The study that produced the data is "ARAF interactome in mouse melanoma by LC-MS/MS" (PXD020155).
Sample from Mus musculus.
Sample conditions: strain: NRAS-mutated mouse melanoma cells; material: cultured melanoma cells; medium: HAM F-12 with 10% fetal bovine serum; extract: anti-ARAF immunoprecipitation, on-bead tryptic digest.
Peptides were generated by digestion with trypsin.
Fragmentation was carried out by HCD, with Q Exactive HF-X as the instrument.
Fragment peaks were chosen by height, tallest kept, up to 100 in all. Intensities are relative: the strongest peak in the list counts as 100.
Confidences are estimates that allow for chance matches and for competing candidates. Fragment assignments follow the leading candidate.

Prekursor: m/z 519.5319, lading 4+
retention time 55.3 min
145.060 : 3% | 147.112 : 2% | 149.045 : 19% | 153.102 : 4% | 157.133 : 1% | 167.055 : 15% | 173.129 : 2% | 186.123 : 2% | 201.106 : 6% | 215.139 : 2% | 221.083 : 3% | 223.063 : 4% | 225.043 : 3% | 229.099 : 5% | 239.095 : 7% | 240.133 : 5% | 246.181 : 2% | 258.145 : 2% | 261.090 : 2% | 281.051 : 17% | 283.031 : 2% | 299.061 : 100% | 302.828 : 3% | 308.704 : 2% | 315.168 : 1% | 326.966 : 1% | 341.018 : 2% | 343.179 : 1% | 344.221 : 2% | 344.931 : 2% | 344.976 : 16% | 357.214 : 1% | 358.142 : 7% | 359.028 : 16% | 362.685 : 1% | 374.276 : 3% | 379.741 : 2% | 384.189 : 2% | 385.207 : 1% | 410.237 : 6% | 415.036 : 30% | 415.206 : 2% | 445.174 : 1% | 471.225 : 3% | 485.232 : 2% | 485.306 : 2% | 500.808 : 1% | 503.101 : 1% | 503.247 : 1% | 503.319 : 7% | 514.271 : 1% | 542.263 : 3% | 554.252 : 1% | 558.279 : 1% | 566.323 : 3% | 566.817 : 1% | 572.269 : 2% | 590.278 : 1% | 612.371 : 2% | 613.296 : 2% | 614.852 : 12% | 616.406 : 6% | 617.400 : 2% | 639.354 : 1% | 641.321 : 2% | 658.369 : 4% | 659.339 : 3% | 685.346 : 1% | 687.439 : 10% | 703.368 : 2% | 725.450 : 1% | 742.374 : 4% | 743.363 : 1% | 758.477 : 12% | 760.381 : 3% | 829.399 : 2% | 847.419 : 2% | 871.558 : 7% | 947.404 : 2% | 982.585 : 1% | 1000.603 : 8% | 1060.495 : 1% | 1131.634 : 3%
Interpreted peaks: 147.112 [y1]; 246.181 [y2]; 374.276 [y3]; 503.319 [y4]; 616.406 [y5]; 308.704 [y5^2]; 687.439 [y6]; 344.221 [y6^2]; 758.477 [y7]; 379.741 [y7^2]; 871.558 [y8]; 1000.603 [y9]; 500.808 [y9^2]; 1131.634 [y10]; 566.323 [y10^2]; 614.852 [y11^2]; 410.237 [y11^3]; 658.369 [y12^2]; 145.060 [b2]; 258.145 [b3]; 315.168 [b4]; 558.279 [b6]; 659.339 [b7]; 760.381 [b8]; 847.419 [b9]; 485.306 [y4-H2O]; 982.585 [y9-H2O]; 240.133 [b3-H2O]; 641.321 [b7-H2O]; 742.374 [b8-H2O]; 743.363 [b8-NH3]; 829.399 [b9-H2O]; 415.206 [b9-H2O^2]; 357.214 [int. EKV]; 358.142 [int. PME]; 385.207 [int. ELAA]; 445.174 [int. SPME]; 471.225 [int. PMEL]; 542.263 [int. PMELA]; 613.296 [int. PMELAA]
Interpretation: GSLGKDTTSPMELAALEKVK (0.99)
Modified residues: none
Molecular formula: C89H155N23O31S
Monoisotopic mass: 2074.0980 Da
Error: +0.2 ppm
Share of listed intensity explained: 33%
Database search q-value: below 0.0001
Protein match: Phosphofurin acidic cluster sorting protein 1 (Pacs1, Q8K212)
Protein's organism: Mus musculus
Residues the ladder does not order: G1-S2, K5-D6